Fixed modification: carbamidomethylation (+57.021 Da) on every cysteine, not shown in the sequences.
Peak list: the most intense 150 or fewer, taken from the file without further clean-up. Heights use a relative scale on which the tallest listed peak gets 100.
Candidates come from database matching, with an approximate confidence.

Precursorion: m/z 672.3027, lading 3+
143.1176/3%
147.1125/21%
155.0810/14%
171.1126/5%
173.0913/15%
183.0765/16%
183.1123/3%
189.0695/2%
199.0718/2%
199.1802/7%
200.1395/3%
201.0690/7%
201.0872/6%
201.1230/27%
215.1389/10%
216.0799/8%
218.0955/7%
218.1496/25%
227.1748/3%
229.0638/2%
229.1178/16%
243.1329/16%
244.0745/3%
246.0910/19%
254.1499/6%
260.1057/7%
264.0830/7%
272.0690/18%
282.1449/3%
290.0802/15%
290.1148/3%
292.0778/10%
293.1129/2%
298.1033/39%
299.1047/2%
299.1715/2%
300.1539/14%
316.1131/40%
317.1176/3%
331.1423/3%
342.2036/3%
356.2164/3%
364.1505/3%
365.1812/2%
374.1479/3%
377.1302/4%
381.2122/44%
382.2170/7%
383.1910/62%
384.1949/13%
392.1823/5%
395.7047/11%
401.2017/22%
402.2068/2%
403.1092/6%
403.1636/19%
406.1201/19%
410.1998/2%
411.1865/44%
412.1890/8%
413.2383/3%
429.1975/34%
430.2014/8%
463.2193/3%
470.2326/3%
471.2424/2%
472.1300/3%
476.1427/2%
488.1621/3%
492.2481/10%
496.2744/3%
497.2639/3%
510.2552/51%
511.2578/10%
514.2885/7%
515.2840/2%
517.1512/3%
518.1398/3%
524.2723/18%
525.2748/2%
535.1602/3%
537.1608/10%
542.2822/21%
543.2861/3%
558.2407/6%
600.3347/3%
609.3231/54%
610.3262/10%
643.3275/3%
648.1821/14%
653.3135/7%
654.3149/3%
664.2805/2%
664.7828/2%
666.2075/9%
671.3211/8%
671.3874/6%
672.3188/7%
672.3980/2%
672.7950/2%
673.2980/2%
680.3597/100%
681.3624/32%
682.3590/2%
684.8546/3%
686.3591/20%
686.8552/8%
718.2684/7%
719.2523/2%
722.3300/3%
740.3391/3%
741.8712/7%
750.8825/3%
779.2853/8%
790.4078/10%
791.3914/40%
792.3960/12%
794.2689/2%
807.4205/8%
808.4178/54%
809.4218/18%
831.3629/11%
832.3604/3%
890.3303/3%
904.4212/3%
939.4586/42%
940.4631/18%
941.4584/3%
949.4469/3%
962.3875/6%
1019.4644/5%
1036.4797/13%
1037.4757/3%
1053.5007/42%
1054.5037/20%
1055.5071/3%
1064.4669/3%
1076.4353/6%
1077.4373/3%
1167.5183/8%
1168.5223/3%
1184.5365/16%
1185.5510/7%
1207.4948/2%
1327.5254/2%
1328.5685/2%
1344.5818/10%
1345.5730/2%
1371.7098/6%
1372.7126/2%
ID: EADIIECMNMQAVEYAK
Estimated confidence: near certain
Precursor error: +0.8 ppm | Backbone bonds with an ion: 15 of 16 | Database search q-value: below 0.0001 | Precursor neutral mass: 2013.886 Da | Order not fixed by the main ion series: E1-A2
Peak labels: 143.12 [int(AV-CO)], 147.11 [y1], 171.11 [int(AV)], 173.09 [a2], 183.08 [b2-H2O], 199.18 [int(II-CO)], 200.14 [y2-H2O], 201.09 [b2], 201.12 [y2-NH3], 215.14 [int(IE-CO)], 218.10 [int(MN-CO)], 218.15 [y2], 227.17 [int(II)], 229.12 [int(DI)], 243.13 [int(IE)], 246.09 [int(MN)], 260.11 [int(MQ)], 264.08 [int(CM-CO)], 272.07 [int(EC-H2O)], 290.08 [int(EC)], 292.08 [int(CM)], 293.11 [int(EY)], 298.10 [b3-H2O], 299.10 [b3-H2O M+1], 299.17 [int(QAV)], 300.15 [int(ADI)], 316.11 [b3], 317.12 [b3 M+1], 331.14 [int(MQA)], 342.20 [int(DII)], 356.22 [int(IIE)], 364.15 [int(EYA)], 374.15 [int(NMQ)], 377.13 [int(MNM)], 381.21 [y3], 382.22 [y3 M+1], 392.18 [int(VEY)], 395.70 [y7-H2O++], 401.20 [a4], 402.21 [a4 M+1], 403.16 [int(IEC)], 406.12 [int(CMN)], 411.19 [b4-H2O], 412.19 [b4-H2O M+1], 413.24 [int(ADII)], 429.20 [b4], 430.20 [b4 M+1], 463.22 [int(AVEY)], 470.23 [y8++], 471.24 [int(DIIE)], 492.25 [y4-H2O], 510.26 [y4], 511.26 [y4 M+1], 514.29 [a5], 524.27 [b5-H2O], 525.27 [b5-H2O M+1], 535.16 [int(ECMN)], 537.16 [int(CMNM)], 542.28 [b5], 543.29 [b5 M+1], 609.32 [y5], 610.33 [y5 M+1], 653.31 [b6-H2O], 654.31 [b6-H2O M+1], 664.28 [y11-NH3++], 664.78 [y11-NH3++ M+1], 680.36 [y6], 681.36 [y6 M+1], 790.41 [y7-H2O], 791.39 [y7-NH3], 792.40 [y7-NH3 M+1], 808.42 [y7], 809.42 [y7 M+1], 939.46 [y8], 940.46 [y8 M+1], 941.46 [y8 M+2], 962.39 [b8], 1036.48 [y9-NH3], 1037.48 [y9-NH3 M+1], 1053.50 [y9], 1054.50 [y9 M+1], 1055.51 [y9 M+2], 1076.44 [b9], 1077.44 [b9 M+1], 1167.52 [y10-NH3], 1168.52 [y10-NH3 M+1], 1184.54 [y10], 1344.58 [y11]

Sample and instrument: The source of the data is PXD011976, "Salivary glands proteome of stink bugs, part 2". Sample organism: Nezara viridula. Recorded for this sample: material: salivary glands; sex and stage: mature female; extract: soluble protein extract, trypsin digest. Cleaved with trypsin. Acquisition instrument: Q Exactive Plus.